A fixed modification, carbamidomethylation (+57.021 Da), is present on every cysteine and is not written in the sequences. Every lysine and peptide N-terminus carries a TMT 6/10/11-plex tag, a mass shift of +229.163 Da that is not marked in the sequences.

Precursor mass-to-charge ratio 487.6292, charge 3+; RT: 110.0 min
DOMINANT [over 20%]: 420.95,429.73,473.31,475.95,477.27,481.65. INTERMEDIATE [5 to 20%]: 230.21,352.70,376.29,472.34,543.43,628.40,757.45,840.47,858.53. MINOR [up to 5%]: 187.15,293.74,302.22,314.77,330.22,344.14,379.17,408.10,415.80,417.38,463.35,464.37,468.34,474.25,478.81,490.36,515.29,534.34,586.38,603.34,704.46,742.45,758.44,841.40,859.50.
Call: GDILETLNK
Estimated confidence: 99%
Modifications: only the fixed ones; Molecular formula: C59[13C]8H115N13[15N]2O20; Monoisotopic mass: 1459.8652 Da; Precursor mass error: +0.4 ppm; Matched intensity: 85%; Cleavages seen: 6 of 8; Order taken from the database: G1-I3
Interpreted peaks:
y3²⁺	302.22
y4²⁺	352.70
y1	376.29
b5²⁺	379.17
y5²⁺	417.38
b6-H2O²⁺	420.95
b6²⁺	429.73
y2-H2O	472.34
y2-NH3 or y6²⁺	473.31
b7-H2O²⁺	477.27
precursor-H2O³⁺	481.65
y2	490.36
b3	515.29
b8-H2O²⁺	534.34
b8²⁺	543.43
y3	603.34
b4	628.40
y4	704.46
b5	757.45
b5+i	758.44
b6-H2O	840.47
b6-H2O+i	841.40
b6	858.53
b6+i	859.50

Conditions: Sampled organism(s): Homo sapiens. Recorded for this sample: run type: fraction series; strain: Jurkat; material: cells; health: T-cell acute lymphoblastic leukemia cell line; time: 4 hours; tmt channels: vehicle (DMSO) x3, ALV1 1 µM, ALV2 1 µM; fraction: 3. Enzyme: trypsin. The peptide ions were fragmented by CID; the mass spectrometer was Orbitrap Fusion Lumos. Fragment tolerance: 0.5 m/z.